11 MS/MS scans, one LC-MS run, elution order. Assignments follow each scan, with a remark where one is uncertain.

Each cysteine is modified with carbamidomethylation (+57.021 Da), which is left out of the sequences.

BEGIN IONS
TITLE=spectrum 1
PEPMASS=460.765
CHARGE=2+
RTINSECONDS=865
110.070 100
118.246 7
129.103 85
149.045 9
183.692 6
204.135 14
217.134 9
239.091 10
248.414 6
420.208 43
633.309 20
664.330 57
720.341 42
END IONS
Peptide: KKPFSEGK
Probability correct: 0.85
Also possible: none found
Mods: none
Elemental formula: C42H69N11O12
Theoretical neutral mass: 919.5127 Da
Matched intensity: 49%
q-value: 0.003
Source protein: ATP-dependent RNA helicase RhlB (Modular protein) (FUT82_12175, A0A0B7GRH9)
Fragment annotation:
129.103  y1-H2O
664.330  y6
420.208  y4
204.135  y2

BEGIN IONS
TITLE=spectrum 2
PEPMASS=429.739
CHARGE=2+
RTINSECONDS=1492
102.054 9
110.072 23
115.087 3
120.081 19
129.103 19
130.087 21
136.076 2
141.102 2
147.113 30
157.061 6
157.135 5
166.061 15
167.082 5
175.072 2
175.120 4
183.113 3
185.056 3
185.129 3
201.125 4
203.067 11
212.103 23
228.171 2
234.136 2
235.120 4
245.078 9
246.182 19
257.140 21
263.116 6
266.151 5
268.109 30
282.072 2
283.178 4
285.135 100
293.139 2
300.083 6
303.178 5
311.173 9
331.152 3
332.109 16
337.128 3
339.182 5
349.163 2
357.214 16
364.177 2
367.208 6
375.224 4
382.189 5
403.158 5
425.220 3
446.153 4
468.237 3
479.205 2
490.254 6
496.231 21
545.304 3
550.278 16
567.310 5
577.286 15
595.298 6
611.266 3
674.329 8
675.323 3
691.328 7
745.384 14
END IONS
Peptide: IAELEQR
Probability correct: 0.65
Also possible: ICPLEVK, 0.10
Fragment annotation (first sequence):
745.384  y6
102.054  imm(E)
303.178  y2
157.135  a2
175.120  y1
545.304  y4
185.129  b2
Likely co-fragmented peptide: FHPNVNSDEVK, 3+, precursor 429.21. Ions: y1 147.113, y2 246.182, b2 285.135, y3 375.224, b3 382.189, y4 490.254, b4 496.231, y5 577.286, b5 595.298, y6 691.328

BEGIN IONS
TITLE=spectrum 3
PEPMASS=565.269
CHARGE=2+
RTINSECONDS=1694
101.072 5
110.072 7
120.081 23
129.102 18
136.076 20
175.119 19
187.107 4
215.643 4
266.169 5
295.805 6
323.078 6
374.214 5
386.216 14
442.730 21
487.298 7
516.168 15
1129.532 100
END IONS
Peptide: no confident match

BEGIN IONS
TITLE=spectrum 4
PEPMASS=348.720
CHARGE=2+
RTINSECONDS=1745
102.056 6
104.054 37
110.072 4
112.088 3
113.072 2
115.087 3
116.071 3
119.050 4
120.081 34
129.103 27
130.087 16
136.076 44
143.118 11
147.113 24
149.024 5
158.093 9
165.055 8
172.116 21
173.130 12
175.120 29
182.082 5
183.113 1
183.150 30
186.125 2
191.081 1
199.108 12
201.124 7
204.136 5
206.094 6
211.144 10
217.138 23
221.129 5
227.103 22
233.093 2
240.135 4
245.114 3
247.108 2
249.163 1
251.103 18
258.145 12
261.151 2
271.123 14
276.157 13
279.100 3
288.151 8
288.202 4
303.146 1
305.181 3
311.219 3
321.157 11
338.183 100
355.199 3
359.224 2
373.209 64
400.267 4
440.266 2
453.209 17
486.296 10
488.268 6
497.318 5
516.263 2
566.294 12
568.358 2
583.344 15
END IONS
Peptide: no confident match

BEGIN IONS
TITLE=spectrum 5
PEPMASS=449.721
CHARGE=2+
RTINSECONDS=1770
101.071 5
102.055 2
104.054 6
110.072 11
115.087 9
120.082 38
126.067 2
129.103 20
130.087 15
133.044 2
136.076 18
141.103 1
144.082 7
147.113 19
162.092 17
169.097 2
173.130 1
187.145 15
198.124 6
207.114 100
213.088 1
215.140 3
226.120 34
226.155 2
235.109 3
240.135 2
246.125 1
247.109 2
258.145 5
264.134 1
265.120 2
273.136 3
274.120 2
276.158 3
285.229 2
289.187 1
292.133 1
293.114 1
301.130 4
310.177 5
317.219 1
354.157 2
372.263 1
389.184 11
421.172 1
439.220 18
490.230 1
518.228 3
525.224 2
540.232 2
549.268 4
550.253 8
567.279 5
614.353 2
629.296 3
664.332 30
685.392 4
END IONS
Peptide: SFPQYEK
Probability correct: 0.90
Also possible: none found
Mods: none
Elemental formula: C42H59N9O13
Theoretical neutral mass: 897.4232 Da
Matched intensity: 74%
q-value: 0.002
Source protein: Diaminopropionate ammonia-lyase (ygeX, A0A0B7GRS5)
Fragment annotation:
207.114  a2
120.082  imm(F)
226.120  int PQ
664.332  y5
129.103  y1-H2O
147.113  y1
136.076  imm(Y)
439.220  y3
130.087  y1-NH3
389.184  int PQY
550.253  y4-NH3
198.124  int PQ-CO
567.279  y4
101.071  imm(Q)
258.145  y2-H2O
549.268  y4-H2O
276.158  y2
518.228  int PQYE
235.109  b2
265.120  int YE-CO
102.055  imm(E)
293.114  int YE
292.133  int QY
264.134  int QY-CO
421.172  int QYE

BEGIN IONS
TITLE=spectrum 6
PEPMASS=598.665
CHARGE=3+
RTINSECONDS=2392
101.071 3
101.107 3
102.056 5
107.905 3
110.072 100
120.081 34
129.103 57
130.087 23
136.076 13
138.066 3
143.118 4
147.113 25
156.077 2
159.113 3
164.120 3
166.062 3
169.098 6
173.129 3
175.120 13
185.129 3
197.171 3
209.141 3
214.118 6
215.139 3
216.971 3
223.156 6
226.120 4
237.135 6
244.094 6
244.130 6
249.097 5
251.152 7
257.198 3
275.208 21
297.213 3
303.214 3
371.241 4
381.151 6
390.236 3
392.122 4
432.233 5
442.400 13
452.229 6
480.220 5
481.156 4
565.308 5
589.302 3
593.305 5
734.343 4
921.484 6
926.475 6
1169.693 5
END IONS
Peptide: no peptide assigned

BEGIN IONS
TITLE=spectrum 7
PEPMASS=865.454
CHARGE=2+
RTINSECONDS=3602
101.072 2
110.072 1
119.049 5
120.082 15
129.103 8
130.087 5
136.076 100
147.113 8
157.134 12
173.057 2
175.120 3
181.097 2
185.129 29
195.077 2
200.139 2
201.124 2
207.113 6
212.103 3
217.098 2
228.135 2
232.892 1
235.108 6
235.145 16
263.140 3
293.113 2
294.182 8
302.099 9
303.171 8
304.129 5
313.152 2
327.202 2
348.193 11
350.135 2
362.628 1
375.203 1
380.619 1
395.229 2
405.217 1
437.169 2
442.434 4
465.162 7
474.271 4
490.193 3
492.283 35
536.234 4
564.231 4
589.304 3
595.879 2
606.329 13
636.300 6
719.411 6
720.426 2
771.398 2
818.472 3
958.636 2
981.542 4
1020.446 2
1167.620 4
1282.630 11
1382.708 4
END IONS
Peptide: unassigned

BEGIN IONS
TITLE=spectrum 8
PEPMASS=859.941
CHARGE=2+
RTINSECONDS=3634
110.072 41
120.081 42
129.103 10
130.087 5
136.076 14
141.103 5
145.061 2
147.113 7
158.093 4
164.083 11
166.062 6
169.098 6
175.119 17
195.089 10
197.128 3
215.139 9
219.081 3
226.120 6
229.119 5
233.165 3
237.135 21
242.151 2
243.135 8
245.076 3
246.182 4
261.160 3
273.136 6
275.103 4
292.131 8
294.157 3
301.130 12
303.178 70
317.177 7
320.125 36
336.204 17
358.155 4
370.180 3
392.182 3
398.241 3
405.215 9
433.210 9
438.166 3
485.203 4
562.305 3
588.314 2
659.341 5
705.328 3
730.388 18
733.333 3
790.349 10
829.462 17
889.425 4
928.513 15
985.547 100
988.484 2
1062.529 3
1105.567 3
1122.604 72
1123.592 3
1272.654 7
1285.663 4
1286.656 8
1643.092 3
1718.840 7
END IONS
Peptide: unknown

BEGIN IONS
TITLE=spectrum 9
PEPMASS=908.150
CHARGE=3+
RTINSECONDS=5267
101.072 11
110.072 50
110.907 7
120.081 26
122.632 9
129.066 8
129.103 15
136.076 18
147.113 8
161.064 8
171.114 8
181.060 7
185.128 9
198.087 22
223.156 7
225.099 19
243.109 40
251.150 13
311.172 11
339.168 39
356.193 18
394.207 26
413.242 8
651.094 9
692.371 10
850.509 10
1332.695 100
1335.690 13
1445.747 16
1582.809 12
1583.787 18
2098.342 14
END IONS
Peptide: QNLMVALEQLHLPETAAFLEEVAR
Probability correct: 0.60
Also possible: none found
Fragment annotation:
1332.695  y12
110.072  imm(H)
243.109  b2
339.168  b3-NH3
120.081  imm(F)
225.099  b2-H2O
356.193  b3
1445.747  y13
251.150  int LH
1582.809  y14
101.072  a1
185.128  int AL
413.242  int VALE
171.114  int VA
223.156  int LH-CO

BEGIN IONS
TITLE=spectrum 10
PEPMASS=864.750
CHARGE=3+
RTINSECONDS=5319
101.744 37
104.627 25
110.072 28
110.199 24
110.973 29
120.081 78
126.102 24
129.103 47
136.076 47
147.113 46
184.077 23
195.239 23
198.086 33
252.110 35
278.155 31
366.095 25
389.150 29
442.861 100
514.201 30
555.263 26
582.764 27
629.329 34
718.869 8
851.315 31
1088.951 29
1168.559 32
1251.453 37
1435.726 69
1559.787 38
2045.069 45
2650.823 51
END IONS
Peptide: no reliable match

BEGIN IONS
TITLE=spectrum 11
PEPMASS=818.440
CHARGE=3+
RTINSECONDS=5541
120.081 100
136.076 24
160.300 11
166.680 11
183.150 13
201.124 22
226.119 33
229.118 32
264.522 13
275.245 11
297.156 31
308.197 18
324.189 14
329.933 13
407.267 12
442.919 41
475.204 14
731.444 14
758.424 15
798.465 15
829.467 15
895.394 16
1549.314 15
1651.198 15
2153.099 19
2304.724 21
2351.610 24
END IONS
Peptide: EVLAAEPPIPQAFFNAGFFFIK
Probability correct: 0.60
Also possible: none found
Fragment annotation:
120.081  imm(F)
229.118  b2
297.156  int PQA
201.124  a2
308.197  int PPI
829.467  y7
758.424  y6
324.189  b3-H2O
407.267  y3

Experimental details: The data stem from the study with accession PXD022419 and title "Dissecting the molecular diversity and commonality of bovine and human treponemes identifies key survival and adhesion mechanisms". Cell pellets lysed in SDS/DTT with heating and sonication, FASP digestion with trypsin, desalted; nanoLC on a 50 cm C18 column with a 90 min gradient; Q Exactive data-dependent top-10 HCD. Sample details: material: cell pellet. Enzyme used for proteolysis: trypsin. The data come from Q Exactive.